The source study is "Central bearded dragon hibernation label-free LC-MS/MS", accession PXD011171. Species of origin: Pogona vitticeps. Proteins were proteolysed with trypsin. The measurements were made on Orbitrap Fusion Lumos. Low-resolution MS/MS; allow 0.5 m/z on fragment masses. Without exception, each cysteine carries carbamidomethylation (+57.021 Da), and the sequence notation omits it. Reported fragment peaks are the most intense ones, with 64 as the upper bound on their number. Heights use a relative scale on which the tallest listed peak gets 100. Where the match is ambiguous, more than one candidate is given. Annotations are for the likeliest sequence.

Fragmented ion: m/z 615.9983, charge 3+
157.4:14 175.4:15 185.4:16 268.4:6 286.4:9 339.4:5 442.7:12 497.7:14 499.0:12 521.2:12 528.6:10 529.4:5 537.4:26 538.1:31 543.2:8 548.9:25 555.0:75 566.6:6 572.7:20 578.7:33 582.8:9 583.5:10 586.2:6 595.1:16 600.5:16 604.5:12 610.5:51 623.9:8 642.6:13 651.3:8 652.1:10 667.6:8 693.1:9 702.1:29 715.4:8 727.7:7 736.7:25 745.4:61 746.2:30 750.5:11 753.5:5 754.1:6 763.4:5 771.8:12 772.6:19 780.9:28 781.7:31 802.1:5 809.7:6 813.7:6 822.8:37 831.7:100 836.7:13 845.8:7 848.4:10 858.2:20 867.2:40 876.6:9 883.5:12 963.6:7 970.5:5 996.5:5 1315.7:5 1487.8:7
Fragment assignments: 157.4 is a2 or y1-18 | 175.4 is y1 | 185.4 is b2 | 268.4 is b3-18 | 286.4 is b3 | 339.4 is b4-18 | 497.7 is y13^3+ | 537.4 is y9^2+ | 555.0 is y15^3+ | 572.7 is y5 or y16-18^3+ | 578.7 is y16^3+ | 586.2 is y10-18^2+ | 595.1 is y10^2+ | 610.5 is p-18^3+ | 642.6 is y11-18^2+ | 693.1 is y12-18^2+ | 702.1 is y12^2+ | 736.7 is y13-18^2+ | 745.4 is y13^2+ | 780.9 is y14^2+ | 822.8 is y15-18^2+ | 831.7 is y15^2+ | 836.7 is b16^2+ | 858.2 is y16-18^2+ | 867.2 is y16^2+
Proposed sequence: LATASTIDHARHGSPRR [firm]
Theoretical neutral mass: 1844.9718 Da
Explained intensity: 62%
Backbone bonds with an ion: 8 of 16
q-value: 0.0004
Organism: Pogona vitticeps
Residues whose order the peaks leave open: T6-I7, H9-R16